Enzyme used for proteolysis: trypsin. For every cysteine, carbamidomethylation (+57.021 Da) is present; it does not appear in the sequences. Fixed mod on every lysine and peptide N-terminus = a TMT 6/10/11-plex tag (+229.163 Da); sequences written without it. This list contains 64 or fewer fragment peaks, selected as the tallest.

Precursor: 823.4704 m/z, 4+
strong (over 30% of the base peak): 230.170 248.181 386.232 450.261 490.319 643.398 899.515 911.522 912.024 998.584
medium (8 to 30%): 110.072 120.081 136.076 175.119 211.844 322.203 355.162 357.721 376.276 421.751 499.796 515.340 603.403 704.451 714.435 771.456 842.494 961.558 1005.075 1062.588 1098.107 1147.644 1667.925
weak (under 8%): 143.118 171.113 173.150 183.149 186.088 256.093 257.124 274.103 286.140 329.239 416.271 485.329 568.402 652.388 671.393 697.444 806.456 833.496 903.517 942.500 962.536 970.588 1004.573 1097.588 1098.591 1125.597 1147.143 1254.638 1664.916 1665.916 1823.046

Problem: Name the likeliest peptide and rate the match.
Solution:
- VSVQAGAGVVADSVPIKEYEETLNK (almost certain)

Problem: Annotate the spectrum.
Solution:
| m/z | ion |
|---|---|
| 376.28 | y1 |
| 490.32 | y2 |
| 603.40 | y3 |
| 704.45 | y4 |
| 833.50 | y5 |
| 962.54 | y6 |
| 1125.60 | y7 |
| 1254.64 | y8 |
| 806.46 | y9++ |
| 911.52 | y11++ |
| 1004.57 | y13++ |
| 1147.14 | y16++ |
| 329.24 | b1 |
| 416.27 | b2 |
| 515.34 | b3 |
| 643.40 | b4 |
| 714.44 | b5 |
| 771.46 | b6 |
| 842.49 | b7 |
| 899.52 | b8 |
| 998.58 | b9 |
| 970.59 | a9 |
| 143.12 | int(VA-CO) |
| 171.11 | int(VA) |
| 186.09 | int(GAG) |
| 256.09 | int(ADS-H2O) |
| 257.12 | int(QAG) |
| 274.10 | int(ADS) |
| 286.14 | int(VAD) |
| 568.40 | int(PIK) |
| 697.44 | int(PIKE) |
| 136.08 | Imm-Y |
| 230.17 | whole tag |
| 912.02 | y11++ isotope |
| 1005.08 | y13++ isotope |
| 1147.64 | y16++ isotope |